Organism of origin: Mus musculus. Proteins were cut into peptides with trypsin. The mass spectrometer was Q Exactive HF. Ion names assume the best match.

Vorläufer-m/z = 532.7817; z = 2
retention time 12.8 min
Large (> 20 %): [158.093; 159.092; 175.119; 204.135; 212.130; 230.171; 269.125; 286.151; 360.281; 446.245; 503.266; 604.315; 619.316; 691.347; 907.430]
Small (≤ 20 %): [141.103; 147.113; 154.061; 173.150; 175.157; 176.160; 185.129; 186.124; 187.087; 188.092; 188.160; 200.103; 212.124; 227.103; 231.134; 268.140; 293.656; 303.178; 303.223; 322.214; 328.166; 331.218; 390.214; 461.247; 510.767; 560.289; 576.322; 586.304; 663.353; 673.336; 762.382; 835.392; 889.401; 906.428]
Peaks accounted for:
158.093	y1-NH3+
175.119	y1+
200.103	internal-AQ
230.171	intact tag
286.151	y2-NH3+
303.178	y2+
303.223	a1+
331.218	b1+
446.245	b2+
461.247	y4+
503.266	b3+
576.322	a4+
586.304	b4-H2O+
604.315	b4+
619.316	y6+
663.353	a5+
673.336	b5-H2O+
691.347	b5+
762.382	b6+
Proposed peptide: (tmt)-TDGTSAQR - 99%
PTMs: a TMT 6/10/11-plex tag on the N-terminus
Share of listed intensity explained: 52%
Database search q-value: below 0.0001
Taxon: Mus musculus